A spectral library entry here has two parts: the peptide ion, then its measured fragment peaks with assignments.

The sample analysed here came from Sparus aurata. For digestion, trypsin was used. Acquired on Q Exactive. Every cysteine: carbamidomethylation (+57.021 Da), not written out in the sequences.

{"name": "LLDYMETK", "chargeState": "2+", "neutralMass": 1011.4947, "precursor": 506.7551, "peak_mz": [72.081, 74.060, 84.045, 84.081, 86.097, 87.055, 88.039, 101.071, 102.055, 104.053, 110.071, 120.080, 127.086, 129.102, 130.086, 133.042, 136.075, 143.117, 146.063, 147.112, 157.133, 169.133, 171.076, 171.112, 173.128, 175.118, 183.148, 185.128, 185.164, 187.107, 197.127, 199.179, 201.122, 213.159, 216.097, 227.174, 230.080, 231.112, 234.144, 248.159, 249.122, 249.158, 251.101, 259.107, 260.196, 261.089, 267.115, 279.096, 315.164, 359.190, 377.200, 411.164, 423.258, 444.279, 522.326, 573.263, 636.369, 660.351, 671.303, 712.357, 737.414, 786.328, 800.447, 899.414], "intensity": [0.243, 0.090, 0.074, 0.113, 1.000, 0.017, 0.016, 0.040, 0.068, 0.062, 0.076, 0.186, 0.022, 0.155, 0.087, 0.021, 0.132, 0.019, 0.016, 0.169, 0.089, 0.033, 0.017, 0.017, 0.020, 0.056, 0.015, 0.041, 0.092, 0.022, 0.025, 0.211, 0.022, 0.020, 0.036, 0.046, 0.016, 0.085, 0.026, 0.072, 0.073, 0.020, 0.023, 0.019, 0.047, 0.022, 0.024, 0.040, 0.030, 0.025, 0.019, 0.019, 0.041, 0.038, 0.024, 0.019, 0.026, 0.019, 0.038, 0.021, 0.034, 0.087, 0.019, 0.032], "label": ["", "immonium T", "immonium E-H2O", "immonium K-NH3", "immonium L/I", "", "immonium D", "", "immonium E", "immonium M", "", "", "", "y1-H2O", "y1-NH3", "", "immonium Y", "", "", "y1", "", "", "", "", "", "", "", "", "", "", "", "a2", "", "", "", "b2", "", "", "", "y2", "", "", "int. DY-CO", "", "", "int. ME", "", "int. DY", "", "y3-H2O", "y3", "", "", "", "", "", "", "", "y5", "", "", "y6", "", "y7"]}
Chance of being right: 0.99

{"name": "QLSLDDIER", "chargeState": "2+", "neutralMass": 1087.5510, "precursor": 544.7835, "peak_mz": [83.060, 84.045, 84.081, 86.097, 87.055, 101.071, 102.055, 104.053, 110.071, 120.080, 127.086, 129.065, 129.102, 130.086, 136.075, 141.065, 141.101, 143.117, 147.112, 155.081, 159.076, 159.091, 169.133, 171.112, 173.127, 175.118, 187.070, 196.143, 197.127, 201.122, 202.086, 214.154, 224.138, 225.122, 226.117, 242.148, 244.164, 246.179, 265.117, 278.151, 283.142, 293.111, 304.160, 312.154, 345.190, 387.131, 408.137, 417.243, 478.266, 532.269, 535.774, 549.303, 608.299, 647.295, 652.265, 717.410, 760.379, 771.363, 795.368, 847.410, 848.399, 849.388, 864.476, 935.514], "intensity": [0.051, 0.219, 0.189, 0.978, 0.046, 0.148, 0.194, 0.094, 0.172, 0.563, 0.196, 0.051, 0.223, 0.107, 1.000, 0.157, 0.078, 0.309, 0.192, 0.304, 0.183, 0.071, 0.071, 0.098, 0.176, 0.275, 0.094, 0.269, 0.231, 0.126, 0.044, 0.238, 0.112, 0.057, 0.200, 0.075, 0.224, 0.061, 0.311, 0.057, 0.067, 0.072, 0.050, 0.052, 0.063, 0.050, 0.044, 0.145, 0.046, 0.159, 0.220, 0.052, 0.061, 0.344, 0.070, 0.115, 0.104, 0.105, 0.113, 0.380, 0.178, 0.067, 0.101, 0.069], "label": ["", "immonium E-H2O", "", "immonium L/I", "", "a1", "immonium E", "", "", "", "", "", "", "", "", "", "", "", "", "", "", "", "", "", "", "y1", "", "", "", "", "", "a2", "b2-H2O", "b2-NH3", "", "b2", "", "", "", "", "", "", "y2", "b3-NH3", "", "", "", "y3", "", "y4", "parent-H2O^2", "", "", "y5", "", "", "y6", "", "", "y7", "", "", "", ""]}
Chance of being right: 0.99

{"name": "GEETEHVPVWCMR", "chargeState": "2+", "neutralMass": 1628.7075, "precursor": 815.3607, "peak_mz": [115.086, 120.080, 129.102, 130.086, 136.075, 147.112, 155.081, 158.092, 166.049, 172.107, 175.118, 183.076, 187.070, 197.127, 200.102, 213.086, 216.097, 226.117, 231.096, 237.133, 240.097, 242.149, 257.123, 260.196, 272.170, 292.128, 299.061, 355.069, 368.155, 370.244, 371.227, 388.254, 391.160, 442.024, 520.296, 521.295, 621.347, 622.343, 652.268, 655.265, 683.259, 749.403, 750.405, 754.330, 782.328, 805.947, 848.386, 862.483, 863.486, 905.454, 947.453, 991.527, 992.527, 1018.538, 1084.513, 1103.564, 1104.561, 1117.603, 1120.587, 1121.589, 1234.604, 1284.655, 1427.706, 1428.701], "intensity": [0.040, 0.048, 0.149, 0.085, 0.219, 0.159, 0.053, 0.050, 0.083, 0.040, 0.187, 0.186, 0.090, 0.044, 0.312, 0.041, 0.042, 0.039, 0.043, 0.070, 0.041, 0.091, 0.109, 0.117, 0.270, 0.066, 0.045, 0.049, 0.045, 0.043, 0.048, 0.043, 0.040, 0.042, 0.040, 0.046, 0.046, 0.091, 0.052, 0.146, 0.263, 0.059, 0.074, 0.113, 0.231, 0.047, 1.000, 0.071, 0.100, 0.049, 0.207, 0.050, 0.141, 0.091, 0.136, 0.045, 0.057, 0.044, 0.088, 0.124, 0.084, 0.089, 0.058, 0.252], "label": ["", "", "", "", "", "", "", "y1-NH3", "", "", "y1", "", "b2", "", "", "", "", "", "", "", "", "", "", "", "", "", "", "", "int. TEH", "", "", "", "", "", "", "", "", "", "y4", "a6", "b6", "", "", "a7", "b7", "", "y6", "", "", "", "y7", "", "", "", "y8", "", "", "", "", "", "", "", "", ""]}
Chance of being right: 0.99